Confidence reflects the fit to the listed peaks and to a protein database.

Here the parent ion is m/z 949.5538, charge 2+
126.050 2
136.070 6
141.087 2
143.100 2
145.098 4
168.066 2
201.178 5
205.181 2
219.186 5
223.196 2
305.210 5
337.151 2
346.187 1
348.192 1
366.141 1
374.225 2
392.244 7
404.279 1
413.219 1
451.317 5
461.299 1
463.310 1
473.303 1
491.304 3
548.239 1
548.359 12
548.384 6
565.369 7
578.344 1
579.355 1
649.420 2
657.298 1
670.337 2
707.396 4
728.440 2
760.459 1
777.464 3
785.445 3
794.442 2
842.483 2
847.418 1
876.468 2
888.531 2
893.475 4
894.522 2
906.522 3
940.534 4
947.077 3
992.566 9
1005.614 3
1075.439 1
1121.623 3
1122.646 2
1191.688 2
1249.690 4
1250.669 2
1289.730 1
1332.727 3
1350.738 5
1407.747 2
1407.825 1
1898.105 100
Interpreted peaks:
305.210 tag ion
392.244 b1
451.317 y1
463.310 a2
473.303 b2-H2O
491.304 b2
578.344 b3
649.420 y3
707.396 b4
760.459 y4-NH3
777.464 y4
893.475 b6
906.522 y5
940.534 prec-H2O(2+)
992.566 b7
1191.688 y8
1407.747 y10
Peptide call: [iTRAQ8plex]-SVSESVVEQTPK[iTRAQ8plex] (secure, 99%)
Mods: an iTRAQ 8-plex tag on the N-terminus and an iTRAQ 8-plex tag on K12 | Calculated monoisotopic mass: 1897.0618 Da | Precursor error: +16.5 ppm | Intensity explained: 21% | Bond coverage: 9 of 11 | Source protein: Uncharacterized protein (Ahy_B03g062802, A0A444ZVR5) | Precursor neutral mass: 1897.093 Da

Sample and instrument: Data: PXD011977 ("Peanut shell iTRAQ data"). Species sampled: Arachis hypogaea. Protein digestion was performed with trypsin. Acquired on TripleTOF 5600.